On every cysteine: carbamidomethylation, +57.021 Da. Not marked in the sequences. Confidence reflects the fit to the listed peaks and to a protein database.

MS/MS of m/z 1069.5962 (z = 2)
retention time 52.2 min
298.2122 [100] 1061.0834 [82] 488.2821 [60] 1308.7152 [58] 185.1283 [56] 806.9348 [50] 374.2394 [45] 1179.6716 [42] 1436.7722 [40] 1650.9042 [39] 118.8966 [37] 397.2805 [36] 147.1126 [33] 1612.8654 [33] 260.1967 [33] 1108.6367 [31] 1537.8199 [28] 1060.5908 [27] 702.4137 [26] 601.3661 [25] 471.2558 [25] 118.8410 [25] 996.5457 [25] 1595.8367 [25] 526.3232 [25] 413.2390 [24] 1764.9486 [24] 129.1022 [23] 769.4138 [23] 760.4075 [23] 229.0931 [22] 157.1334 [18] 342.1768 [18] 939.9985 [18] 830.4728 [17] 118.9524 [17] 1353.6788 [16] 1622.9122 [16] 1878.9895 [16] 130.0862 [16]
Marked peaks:
- y1 +K, 147.11
- y2 +I, 260.20
- y3 +N, 374.24
- y4 +N, 488.28
- y5 +L, 601.37
- y6 +T, 702.41
- y7 +Q, 830.47
- y14, 1612.87
- y14^2, 806.93
- b2 +AL, 185.13
- b3 +I, 298.21
- b4 +V, 397.28
- b5 +E, 526.32
- b10, 1108.64
- b11 +A, 1179.67
- b12 +E, 1308.72
- b13 +Q, 1436.77
- b14 +T, 1537.82
- b14^2, 769.41
- b15 +L, 1650.90
- b16 +N, 1764.95
- b17 +N, 1878.99
- b17^2, 940.00
- b18^2 +I, 996.55
- y1-H2O, 129.10
- y1-NH3, 130.09
- y4-NH3, 471.26
- y14-NH3, 1595.84
- b14-H2O^2, 760.41
- a2, 157.13
- a15, 1622.91
- parent-H2O^2, 1060.59
- parent-NH3^2, 1061.08
- int NN, 229.09
- int LNN, 342.18
Possible identities:
- ALIVEPSRELAEQTLNNIK: 99%
Modified residues: none
Formula: C93H160N26O31
Theoretical neutral mass: 2137.1743 Da
Mass error: +1.7 ppm
Explained intensity: 91%
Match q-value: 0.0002
Organism: Homo sapiens
Precursor neutral mass: 2137.178 Da
Residues whose order the peaks leave open: A1-L2, P6-L10

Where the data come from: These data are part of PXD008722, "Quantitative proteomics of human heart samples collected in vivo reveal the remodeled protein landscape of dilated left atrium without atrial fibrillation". Sample from Homo sapiens. Conditions of this sample: material: right atrium biopsy; clinical group: mitral valve regurgitation; fraction: 1. The protein sample was treated with trypsin for digestion. Acquired on Q Exactive with HCD.